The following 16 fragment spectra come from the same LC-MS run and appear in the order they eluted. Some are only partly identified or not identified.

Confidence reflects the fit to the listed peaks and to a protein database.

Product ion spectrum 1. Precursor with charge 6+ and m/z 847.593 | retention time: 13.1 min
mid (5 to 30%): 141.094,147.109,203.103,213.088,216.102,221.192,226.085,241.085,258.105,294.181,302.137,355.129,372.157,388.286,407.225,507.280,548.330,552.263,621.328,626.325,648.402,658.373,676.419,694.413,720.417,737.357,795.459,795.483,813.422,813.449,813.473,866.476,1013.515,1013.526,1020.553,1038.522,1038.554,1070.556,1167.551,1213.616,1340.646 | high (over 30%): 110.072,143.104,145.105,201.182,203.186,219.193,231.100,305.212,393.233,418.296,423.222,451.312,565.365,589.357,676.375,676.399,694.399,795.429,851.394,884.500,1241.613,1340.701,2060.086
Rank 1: [iTRAQ8plex]-IGNSHAEGGNVTADK[iTRAQ8plex]PPVEEGQNQEMVTEASQEN[Deamidated]GATENK[iTRAQ8plex] (confidence 70%); or [iTRAQ8plex]-IGNSHAEGGNVTADK[iTRAQ8plex]PPVEEGQNQEMVTEASQENGATENK[iTRAQ8plex] at M+1 (confidence 15%)
Either deamidation, or the instrument picked a heavier isotope.
Matched peaks, taking the likeliest candidate: immonium H at 110.07; internal-QE at 258.11; internal-PPV at 294.18; cleaved tag at 305.21; b5(2+) at 407.23; b1 at 418.30; internal-PPVE at 423.22; y1 at 451.31; y2-17 at 548.33; internal-PPVEE at 552.26; y2 at 565.37; b3 at 589.36; b4-18 at 658.37; b4 at 676.40; y3 at 694.40; internal-TADK[iTRAQ8plex] at 720.42; b5-18 at 795.43; y4 at 795.46; b5 at 813.45; y5 at 866.48; b6 at 884.50; b24(3+) at 1013.52; b7 at 1013.53; y7 at 1038.52; b8 at 1070.56; a10 at 1213.62; b10 at 1241.61; b11 at 1340.70; b15 at 2060.09

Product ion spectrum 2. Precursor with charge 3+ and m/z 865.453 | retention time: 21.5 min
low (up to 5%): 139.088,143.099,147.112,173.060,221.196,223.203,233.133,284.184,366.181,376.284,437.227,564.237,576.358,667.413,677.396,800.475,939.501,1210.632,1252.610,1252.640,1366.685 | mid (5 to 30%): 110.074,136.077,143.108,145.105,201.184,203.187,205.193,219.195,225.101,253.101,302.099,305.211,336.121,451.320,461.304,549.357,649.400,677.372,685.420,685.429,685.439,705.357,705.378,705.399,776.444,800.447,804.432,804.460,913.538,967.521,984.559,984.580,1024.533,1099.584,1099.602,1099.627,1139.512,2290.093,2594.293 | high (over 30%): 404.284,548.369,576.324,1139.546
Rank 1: [iTRAQ8plex]-VGDEVYGDINEN[Deamidated]ALDHPK[iTRAQ8plex] (confidence 90%); or [iTRAQ8plex]-VGDEVYGDINENALDHPK[iTRAQ8plex] at M+1 (confidence 5%)
Either deamidation, or the instrument picked a heavier isotope.
Matched peaks, taking the likeliest candidate: immonium H at 110.07; immonium Y at 136.08; internal-GDE at 302.10; cleaved tag at 305.21; internal-YGD at 336.12; a1 at 376.28; b1 at 404.28; y1 at 451.32; b2 at 461.30; y2 at 548.37; b3 at 576.32; y3 at 685.43; b4 at 705.38; a5 at 776.44; y4 at 800.45; b5 at 804.43; y5 at 913.54; b6 at 967.52; y6 at 984.58; b7 at 1024.53; y7 at 1099.60; b8 at 1139.55; y8-18 at 1210.63; b9 at 1252.64; b10 at 1366.69

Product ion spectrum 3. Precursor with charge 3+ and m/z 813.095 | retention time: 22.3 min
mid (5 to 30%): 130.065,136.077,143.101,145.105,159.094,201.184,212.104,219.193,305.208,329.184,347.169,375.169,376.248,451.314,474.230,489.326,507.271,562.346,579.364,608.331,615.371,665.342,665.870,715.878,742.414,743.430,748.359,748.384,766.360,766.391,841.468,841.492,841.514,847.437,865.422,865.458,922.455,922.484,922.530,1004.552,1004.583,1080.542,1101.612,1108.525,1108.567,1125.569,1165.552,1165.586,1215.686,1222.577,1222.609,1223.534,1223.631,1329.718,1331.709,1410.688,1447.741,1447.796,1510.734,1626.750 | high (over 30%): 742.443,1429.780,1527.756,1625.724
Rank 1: [iTRAQ8plex]-SDSATVGWGGPGGYVYQK[iTRAQ8plex] (confidence 75%)
Matched peaks: immonium Y at 136.08; immonium W at 159.09; internal-GGP at 212.10; internal-ATVG at 329.18; internal-PGGY at 375.17; y1 at 451.31; b2 at 507.27; y2-17 at 562.35; y8(2+) at 608.33; b4 at 665.34; y3 at 742.44; b5-18 at 748.38; b5 at 766.39; y4 at 841.51; b6-18 at 847.44; b6 at 865.46; b7 at 922.48; y5 at 1004.58; y7-17 at 1101.61; b8 at 1108.57; b9 at 1165.59; y8 at 1215.69; b10 at 1222.61; y10 at 1329.72

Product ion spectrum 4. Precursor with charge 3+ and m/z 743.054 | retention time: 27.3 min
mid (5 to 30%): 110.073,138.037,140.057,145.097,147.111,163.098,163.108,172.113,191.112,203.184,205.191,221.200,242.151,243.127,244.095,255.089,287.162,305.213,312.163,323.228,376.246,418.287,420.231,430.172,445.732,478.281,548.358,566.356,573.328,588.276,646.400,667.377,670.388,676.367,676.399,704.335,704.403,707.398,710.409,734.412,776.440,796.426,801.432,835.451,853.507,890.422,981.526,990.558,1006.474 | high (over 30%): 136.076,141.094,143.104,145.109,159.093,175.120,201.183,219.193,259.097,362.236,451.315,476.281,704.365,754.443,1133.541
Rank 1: [iTRAQ8plex]-GNPMWN[Deamidated]QLQVSTDK[iTRAQ8plex] (confidence 75%); or [iTRAQ8plex]-GNPMWNQ[Deamidated]LQVSTDK[iTRAQ8plex] (confidence 25%)
The site of the modification is ambiguous.
Matched peaks, taking the likeliest candidate: immonium W at 159.09; cleaved tag at 305.21; b1 at 362.24; internal-WN[Deamidated]Q at 430.17; y1 at 451.32; b2 at 476.28; y2 at 566.36; b3 at 573.33; b4 at 704.37; y4 at 754.44; y5 at 853.51; b7 at 1133.54

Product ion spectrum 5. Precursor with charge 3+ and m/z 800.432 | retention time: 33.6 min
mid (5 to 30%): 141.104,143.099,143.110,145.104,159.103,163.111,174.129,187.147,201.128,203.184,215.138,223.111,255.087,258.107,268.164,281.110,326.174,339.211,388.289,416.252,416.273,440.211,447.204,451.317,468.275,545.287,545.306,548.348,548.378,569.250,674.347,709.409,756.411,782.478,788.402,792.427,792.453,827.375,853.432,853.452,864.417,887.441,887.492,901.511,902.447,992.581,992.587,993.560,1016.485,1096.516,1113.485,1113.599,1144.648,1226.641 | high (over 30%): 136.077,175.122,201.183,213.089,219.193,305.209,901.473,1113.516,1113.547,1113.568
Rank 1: [iTRAQ8plex]-KFETLSYLPDLNEEQLR (confidence 75%); or K[iTRAQ8plex]FETLSYLPDLNEEQLR (confidence 25%)
The site of the modification is ambiguous.
Matched peaks, taking the likeliest candidate: immonium Y at 136.08; y1 at 175.12; internal-LPD at 326.17; internal-PDLN at 440.21; y4 at 545.31; y5 at 674.35; b3 at 709.41; y6 at 788.40; b4-18 at 792.45; y7 at 901.47; b6-18 at 992.58; b6-17 at 993.56; y8 at 1016.49; y9-17 at 1096.52; y9 at 1113.55; y10 at 1226.64

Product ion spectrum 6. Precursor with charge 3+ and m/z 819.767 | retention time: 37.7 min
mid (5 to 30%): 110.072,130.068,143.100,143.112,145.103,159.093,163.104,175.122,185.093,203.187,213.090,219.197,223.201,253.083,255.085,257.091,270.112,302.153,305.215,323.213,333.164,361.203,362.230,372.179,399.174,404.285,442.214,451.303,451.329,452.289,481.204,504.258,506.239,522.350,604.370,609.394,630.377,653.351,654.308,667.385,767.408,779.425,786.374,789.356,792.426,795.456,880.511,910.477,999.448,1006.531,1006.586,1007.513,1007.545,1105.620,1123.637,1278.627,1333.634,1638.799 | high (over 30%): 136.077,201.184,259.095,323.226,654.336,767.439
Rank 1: [iTRAQ8plex]-FSN[Deamidated]LIGSVYYPDGESAK[iTRAQ8plex] at M+1 (confidence 90%)
Matched peaks: immonium Y at 136.08; internal-PDG at 270.11; cleaved tag at 305.22; y4-17(2+) at 361.20; y1 at 451.33; b1 at 452.29; y2 at 522.35; y3 at 609.39; b3 at 654.34; b4 at 767.44; y5 at 795.46; b5 at 880.51; y6 at 910.48; b7-18 at 1006.53; y7 at 1007.55; b8-18 at 1105.62; b8 at 1123.64; y9 at 1333.63

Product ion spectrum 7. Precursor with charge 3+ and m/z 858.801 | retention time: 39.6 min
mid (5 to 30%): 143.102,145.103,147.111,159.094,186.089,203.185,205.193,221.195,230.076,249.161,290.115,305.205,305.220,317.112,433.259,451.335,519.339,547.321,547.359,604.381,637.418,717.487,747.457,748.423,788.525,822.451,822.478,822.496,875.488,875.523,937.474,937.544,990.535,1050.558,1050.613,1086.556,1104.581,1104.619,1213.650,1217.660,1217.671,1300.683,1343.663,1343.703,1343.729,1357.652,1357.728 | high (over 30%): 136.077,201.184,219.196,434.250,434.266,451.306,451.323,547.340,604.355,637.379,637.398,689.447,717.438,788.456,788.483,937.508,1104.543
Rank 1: [iTRAQ8plex]-EIGLASNNIGSYIN[Deamidated]GQWK[iTRAQ8plex] at M+1 (confidence 80%); or [iTRAQ8plex]-EIGLASN[Deamidated]NIGSYINGQWK[iTRAQ8plex] at M+1 (confidence 5%)
Matched peaks, taking the likeliest candidate: immonium Y at 136.08; immonium W at 159.09; internal-GQ at 186.09; b1 at 434.25; y1 at 451.32; a2 at 519.34; b2 at 547.34; b3 at 604.36; y2 at 637.40; a4 at 689.45; b4 at 717.44; y3-17 at 748.42; b5 at 788.48; y4 at 822.48; b6 at 875.52; y5 at 937.51; b8-17 at 1086.56; y7 at 1213.65; y8 at 1300.68; b11-17 at 1343.70; y9 at 1357.73

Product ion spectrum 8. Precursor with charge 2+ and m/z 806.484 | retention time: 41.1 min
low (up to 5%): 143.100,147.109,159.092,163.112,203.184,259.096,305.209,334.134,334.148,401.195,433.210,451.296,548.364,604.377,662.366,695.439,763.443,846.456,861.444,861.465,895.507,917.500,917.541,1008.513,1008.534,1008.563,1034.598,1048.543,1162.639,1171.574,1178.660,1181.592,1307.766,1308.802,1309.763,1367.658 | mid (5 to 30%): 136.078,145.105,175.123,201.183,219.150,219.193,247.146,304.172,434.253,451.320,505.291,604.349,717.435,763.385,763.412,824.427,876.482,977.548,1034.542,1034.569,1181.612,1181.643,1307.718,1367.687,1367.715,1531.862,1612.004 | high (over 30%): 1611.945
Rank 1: [iTRAQ8plex]-EAVLEAMLK[iTRAQ8plex] (confidence 55%)
Matched peaks: cleaved tag at 305.21; b1 at 434.25; y1 at 451.32; b2 at 505.29; b3 at 604.35; y3 at 695.44; b4 at 717.44; y5 at 895.51; b6 at 917.54; b7 at 1048.54; p at 1611.95

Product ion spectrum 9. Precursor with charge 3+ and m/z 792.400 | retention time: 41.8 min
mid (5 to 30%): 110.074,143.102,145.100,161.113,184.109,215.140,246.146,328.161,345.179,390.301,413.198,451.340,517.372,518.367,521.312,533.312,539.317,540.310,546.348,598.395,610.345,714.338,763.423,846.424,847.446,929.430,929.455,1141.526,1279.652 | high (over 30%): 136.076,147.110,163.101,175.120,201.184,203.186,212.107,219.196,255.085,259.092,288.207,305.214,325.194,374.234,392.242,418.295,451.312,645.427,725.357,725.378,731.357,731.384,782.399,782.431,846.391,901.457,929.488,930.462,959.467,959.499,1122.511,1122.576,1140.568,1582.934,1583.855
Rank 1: [iTRAQ8plex]-SFADGFPNIYIN[Deamidated]NAEELR (confidence 98%)
Matched peaks: immonium Y at 136.08; y1 at 175.12; y2 at 288.21; cleaved tag at 305.21; b1 at 392.24; b2-18 at 521.31; b2 at 539.32; b3 at 610.35; y6-17 at 714.34; b4 at 725.38; y6 at 731.36; b5 at 782.40; y7 at 846.39; b6 at 929.46; y8 at 959.47; b8 at 1140.57

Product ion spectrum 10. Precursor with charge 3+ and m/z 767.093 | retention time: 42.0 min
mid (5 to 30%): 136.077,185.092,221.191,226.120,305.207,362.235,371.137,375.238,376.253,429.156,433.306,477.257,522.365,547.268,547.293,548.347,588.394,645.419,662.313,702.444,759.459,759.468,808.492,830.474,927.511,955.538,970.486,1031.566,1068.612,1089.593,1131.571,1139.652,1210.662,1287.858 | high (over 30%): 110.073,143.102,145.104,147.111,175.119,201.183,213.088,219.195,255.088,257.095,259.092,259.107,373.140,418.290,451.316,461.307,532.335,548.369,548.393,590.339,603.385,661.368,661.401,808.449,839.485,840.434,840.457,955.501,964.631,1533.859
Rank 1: [iTRAQ8plex]-GVAAVGAAEAILEGGHTDVVR at M+3 (confidence 85%)
Matched peaks: immonium H at 110.07; y1 at 175.12; b1 at 362.24; a2 at 433.31; b2 at 461.31; b3 at 532.34; b4 at 603.39; b5 at 702.44; b6 at 759.47; y8 at 840.43

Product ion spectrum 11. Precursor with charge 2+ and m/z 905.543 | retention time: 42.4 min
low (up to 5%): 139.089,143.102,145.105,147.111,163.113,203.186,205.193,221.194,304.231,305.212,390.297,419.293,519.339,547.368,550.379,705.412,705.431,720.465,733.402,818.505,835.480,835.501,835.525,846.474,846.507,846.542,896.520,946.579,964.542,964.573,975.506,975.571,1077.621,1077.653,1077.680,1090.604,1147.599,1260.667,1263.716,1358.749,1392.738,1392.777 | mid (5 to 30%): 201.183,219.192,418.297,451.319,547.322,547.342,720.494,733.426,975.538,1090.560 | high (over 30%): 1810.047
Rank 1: [iTRAQ8plex]-LEWLEN[Deamidated]GIVK[iTRAQ8plex] (confidence 90%)
Matched peaks: cleaved tag at 305.21; a1 at 390.30; b1 at 418.30; y1 at 451.32; a2 at 519.34; b2 at 547.34; y2 at 550.38; a3 at 705.43; y4 at 720.49; b3 at 733.43; y5-17 at 818.51; y5 at 835.53; b4 at 846.51; p-18(2+) at 896.52; y6 at 964.57; b5 at 975.54; y7 at 1077.65; b6 at 1090.56; b7 at 1147.60; b8 at 1260.67; y8 at 1263.72; y9 at 1392.78

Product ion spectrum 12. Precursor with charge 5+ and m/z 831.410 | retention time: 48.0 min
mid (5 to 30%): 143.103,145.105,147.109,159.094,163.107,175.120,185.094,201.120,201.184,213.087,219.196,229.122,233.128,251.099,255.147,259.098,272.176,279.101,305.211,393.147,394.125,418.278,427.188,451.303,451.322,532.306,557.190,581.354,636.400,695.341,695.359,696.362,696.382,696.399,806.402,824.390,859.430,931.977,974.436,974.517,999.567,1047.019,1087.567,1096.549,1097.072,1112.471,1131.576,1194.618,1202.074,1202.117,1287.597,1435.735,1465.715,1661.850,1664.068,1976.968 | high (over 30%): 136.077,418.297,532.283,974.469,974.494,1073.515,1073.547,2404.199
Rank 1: [iTRAQ8plex]-IYDYDVYNDLGNPDVDN[Deamidated]SLARPILGGSSEYPYPR (confidence 80%)
Matched peaks: immonium Y at 136.08; y1 at 175.12; internal-PD at 213.09; y2-17 at 255.15; y2 at 272.18; cleaved tag at 305.21; internal-DYD at 394.13; b1 at 418.30; y4 at 532.28; internal-YDYD at 557.19; b2 at 581.35; y5 at 695.36; b3 at 696.38; y6 at 824.39; y17(2+) at 931.98; b5 at 974.47; y19(2+) at 1047.02; b6 at 1073.55; y20-18(2+) at 1087.57; y20(2+) at 1096.55; y13 at 1435.74; y22 at 2404.20

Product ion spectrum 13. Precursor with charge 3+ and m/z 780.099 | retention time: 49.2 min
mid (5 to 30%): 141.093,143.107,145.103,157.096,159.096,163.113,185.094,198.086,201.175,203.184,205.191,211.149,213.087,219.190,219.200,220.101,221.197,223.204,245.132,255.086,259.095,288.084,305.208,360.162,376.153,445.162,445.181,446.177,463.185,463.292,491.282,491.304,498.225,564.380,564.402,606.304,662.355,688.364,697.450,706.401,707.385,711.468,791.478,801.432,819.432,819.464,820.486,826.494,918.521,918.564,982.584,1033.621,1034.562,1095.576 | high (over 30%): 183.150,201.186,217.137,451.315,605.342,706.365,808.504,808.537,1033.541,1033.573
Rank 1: [iTRAQ8plex]-WNTIVDPLN[Deamidated]GDPFIK[iTRAQ8plex] (confidence 75%); or [iTRAQ8plex]-WNTIVDPLNGDPFIK[iTRAQ8plex] at M+1 (confidence 15%)
Either deamidation, or the instrument picked a heavier isotope.
Matched peaks, taking the likeliest candidate: internal-N[Deamidated]GD at 288.08; y1 at 451.32; a1 at 463.29; y2 at 564.40; b2 at 605.34; b3-18 at 688.36; y3 at 711.47; y4 at 808.54; b4 at 819.46; b5 at 918.52; b6 at 1033.57

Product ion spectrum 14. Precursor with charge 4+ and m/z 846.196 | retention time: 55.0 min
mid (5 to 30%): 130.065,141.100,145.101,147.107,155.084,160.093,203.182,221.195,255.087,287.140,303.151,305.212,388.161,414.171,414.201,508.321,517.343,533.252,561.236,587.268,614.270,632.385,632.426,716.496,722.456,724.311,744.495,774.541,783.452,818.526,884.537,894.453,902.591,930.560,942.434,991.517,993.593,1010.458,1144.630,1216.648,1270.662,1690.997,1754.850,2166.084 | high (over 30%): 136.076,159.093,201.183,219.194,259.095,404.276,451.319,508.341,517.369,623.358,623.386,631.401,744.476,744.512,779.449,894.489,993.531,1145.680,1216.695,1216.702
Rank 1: [iTRAQ8plex]-VLNLWTNAPGMQFYTANYVNGVN[Deamidated]GK[iTRAQ8plex] at M+1 (confidence 90%)
Matched peaks: immonium Y at 136.08; immonium W at 159.09; cleaved tag at 305.21; b1 at 404.28; y1 at 451.32; y2 at 508.34; b2 at 517.37; y3 at 623.36; b3 at 631.40; a4 at 716.50; internal-PGMQFY at 724.31; b4 at 744.50; y5 at 779.45; b5 at 930.56; b7 at 1145.68; b8 at 1216.70

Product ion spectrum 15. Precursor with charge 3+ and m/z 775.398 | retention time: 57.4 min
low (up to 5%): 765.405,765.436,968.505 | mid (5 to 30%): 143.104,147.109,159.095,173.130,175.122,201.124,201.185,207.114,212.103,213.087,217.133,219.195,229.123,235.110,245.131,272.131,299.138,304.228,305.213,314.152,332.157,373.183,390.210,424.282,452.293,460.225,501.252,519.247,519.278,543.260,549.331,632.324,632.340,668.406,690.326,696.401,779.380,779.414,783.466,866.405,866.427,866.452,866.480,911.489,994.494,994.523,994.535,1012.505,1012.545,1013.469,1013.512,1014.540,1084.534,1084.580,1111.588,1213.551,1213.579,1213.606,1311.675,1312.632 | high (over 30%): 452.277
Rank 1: [iTRAQ8plex]-FPFSQTVEAFSFLETNR (confidence 99%)
Cleavage: one end was not made by the enzyme
Matched peaks: y1 at 175.12; internal-TV at 201.12; y2-17 at 272.13; cleaved tag at 305.21; internal-PFS at 332.16; y3-17 at 373.18; y3 at 390.21; a1 at 424.28; b1 at 452.28; y4 at 519.25; b2 at 549.33; y5 at 632.34; a3 at 668.41; b3 at 696.40; b4-18 at 765.44; y6 at 779.41; y7 at 866.43; b5 at 911.49; b6-18 at 994.54; b6 at 1012.55; y8 at 1013.51; y9 at 1084.53; b7 at 1111.59; y10 at 1213.58; b9 at 1311.68; y11 at 1312.63

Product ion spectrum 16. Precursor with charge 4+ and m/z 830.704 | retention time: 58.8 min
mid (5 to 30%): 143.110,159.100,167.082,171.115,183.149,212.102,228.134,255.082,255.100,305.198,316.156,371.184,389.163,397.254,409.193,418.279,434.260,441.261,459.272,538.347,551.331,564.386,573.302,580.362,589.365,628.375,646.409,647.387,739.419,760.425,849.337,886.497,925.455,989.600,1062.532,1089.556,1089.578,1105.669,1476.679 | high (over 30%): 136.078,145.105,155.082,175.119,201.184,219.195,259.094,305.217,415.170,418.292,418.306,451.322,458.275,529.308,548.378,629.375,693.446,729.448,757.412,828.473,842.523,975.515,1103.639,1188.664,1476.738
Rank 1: [iTRAQ8plex]-IPDVLFNPSLVQTIPGMESFAEVAPSVR at M+2 (confidence 85%); or [iTRAQ8plex]-IPDVLFNPSLVQ[Deamidated]TIPGMESFAEVAPSVR at M+1 (confidence 5%)
Either deamidation, or the instrument picked a heavier isotope.
Matched peaks, taking the likeliest candidate: y1 at 175.12; b1 at 418.29; y4 at 458.28; y5 at 529.31; y6 at 628.38; y6 M+1 at 629.38; b4 at 729.45; y7-18 at 739.42; y7 at 757.41; y8 at 828.47; b5 at 842.52; y9 at 975.52; b6 at 989.60; b7 at 1103.64; y14 at 1476.74

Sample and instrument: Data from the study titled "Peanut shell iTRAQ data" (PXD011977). The biological source of the sample is Arachis hypogaea. The sample: run type: fraction series; material: shell; extract: high-pH reversed-phase peptide fraction; itraq channels: mixed treatment conditions. Proteolysis was carried out with trypsin. The instrument in this experiment was TripleTOF 5600.